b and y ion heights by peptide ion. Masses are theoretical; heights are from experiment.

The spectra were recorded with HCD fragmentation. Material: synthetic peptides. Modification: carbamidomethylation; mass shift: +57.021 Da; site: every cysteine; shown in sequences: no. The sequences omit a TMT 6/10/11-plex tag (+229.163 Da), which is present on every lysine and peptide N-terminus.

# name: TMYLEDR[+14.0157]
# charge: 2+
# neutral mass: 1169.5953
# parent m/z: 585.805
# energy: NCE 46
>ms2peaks
189.1346;100 y1
304.1616;27 y2
331.2179;31 b1
433.2041;2 y3
462.2584;40 b2
546.2882;4 y4
625.3217;24 b3
709.3515;3 y5
738.4058;4 b4
840.3920;3 y6
867.4484;2 b5
982.4753;1 b6

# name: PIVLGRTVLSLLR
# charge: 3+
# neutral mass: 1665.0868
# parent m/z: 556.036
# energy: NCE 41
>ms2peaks
175.1190;100 y1
288.2030;6 y2
401.2871;4 y3
433.2947;20 b6++
440.3070;39 b2
483.8185;5 b7++
488.3191;26 y4
507.8246;4 y9++
533.3527;11 b8++
539.3754;57 b3
564.3666;6 y10++
589.8948;15 b9++
601.4032;35 y5
613.9008;10 y11++
633.4108;68 b10++
652.4595;18 b4
670.4428;11 y12++
689.9528;34 b11++
700.4716;23 y6
709.4810;12 b5
746.4948;22 b12++
801.5193;32 y7

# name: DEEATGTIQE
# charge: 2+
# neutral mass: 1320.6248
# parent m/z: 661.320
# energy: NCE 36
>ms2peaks
148.0604;11 y1
276.1190;36 y2
345.1971;10 b1
389.2031;3 y3
474.2397;14 b2
603.2823;47 b3
648.3199;2 y6
674.3195;68 b4
775.3671;41 b5
832.3886;58 b6
933.4363;100 b7
1046.5204;16 b8

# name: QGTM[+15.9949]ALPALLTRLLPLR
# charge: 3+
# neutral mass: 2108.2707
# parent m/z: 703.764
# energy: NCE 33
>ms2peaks
175.1190;100 y1
288.2030;4 y2
358.2288;34 b1
385.2558;19 y3
415.2502;7 b2
498.3398;7 y4
516.2979;16 b3
611.4239;18 y5
631.9190;25 y11++
663.3333;12 b4
688.4610;7 y12++
723.9796;19 y13++
734.3704;37 b5
749.9343;5 b12++
806.4763;5 b13++
847.4545;30 b6
863.0184;15 b14++
876.5319;16 y16++
911.5447;4 b15++
968.0868;25 b16++
1015.5444;8 b8
1262.8307;11 y11